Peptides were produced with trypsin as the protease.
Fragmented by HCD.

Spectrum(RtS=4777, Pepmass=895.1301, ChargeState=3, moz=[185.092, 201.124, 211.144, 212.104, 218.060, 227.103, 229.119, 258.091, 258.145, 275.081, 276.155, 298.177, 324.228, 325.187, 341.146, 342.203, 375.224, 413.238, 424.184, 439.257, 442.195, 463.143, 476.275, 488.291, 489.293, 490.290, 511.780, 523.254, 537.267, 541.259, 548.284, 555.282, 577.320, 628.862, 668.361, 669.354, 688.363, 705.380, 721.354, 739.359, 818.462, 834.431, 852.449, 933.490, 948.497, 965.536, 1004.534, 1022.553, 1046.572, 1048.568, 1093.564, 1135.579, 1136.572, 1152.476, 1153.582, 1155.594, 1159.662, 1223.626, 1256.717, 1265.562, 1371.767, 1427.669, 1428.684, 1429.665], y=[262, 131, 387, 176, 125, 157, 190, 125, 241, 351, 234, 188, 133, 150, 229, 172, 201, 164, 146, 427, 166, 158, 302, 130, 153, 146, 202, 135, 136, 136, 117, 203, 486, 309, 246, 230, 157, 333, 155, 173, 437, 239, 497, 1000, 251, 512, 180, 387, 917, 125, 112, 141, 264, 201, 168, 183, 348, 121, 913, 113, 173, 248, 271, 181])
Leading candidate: SPLPENTLIGMC[+57.0215]NPLLDIQTTVEK (prob. 99%)
Formula: C116H195N29O39S2; Monoisotopic mass: 2682.3608 Da; Explained intensity: 81%; Neutral mass: 2682.368 Da
Assigned peaks: 185.092 [b2]; 201.124 [int TV]; 211.144 [int PL]; 212.104 [int NP]; 227.103 [int PE]; 229.119 [int LD]; 258.145 [y2-18]; 275.081 [int C[+57.0215]N]; 276.155 [y2]; 298.177 [b3]; 324.228 [int PLL]; 325.187 [int NPL]; 341.146 [int PEN]; 342.203 [int LLD]; 375.224 [y3]; 439.257 [int PLLD]; 442.195 [int PENT]; 463.143 [int GMC[+57.0215]N]; 476.275 [y4]; 555.282 [int PENTL]; 577.320 [y5]; 628.862 [y11^2]; 668.361 [int PENTLI]; 688.363 [y6-17]; 705.380 [y6]; 721.354 [b7-18]; 739.359 [b7]; 818.462 [y7]; 834.431 [b8-18]; 852.449 [b8]; 933.490 [y8]; 948.497 [b9-17]; 965.536 [b9]; 1004.534 [b10-18]; 1022.553 [b10]; 1046.572 [y9]; 1135.579 [b11-18]; 1136.572 [b11-17]; 1153.582 [b11]; 1159.662 [y10]; 1256.717 [y11]; 1427.669 [b13]; 1428.684 [b13 isotope]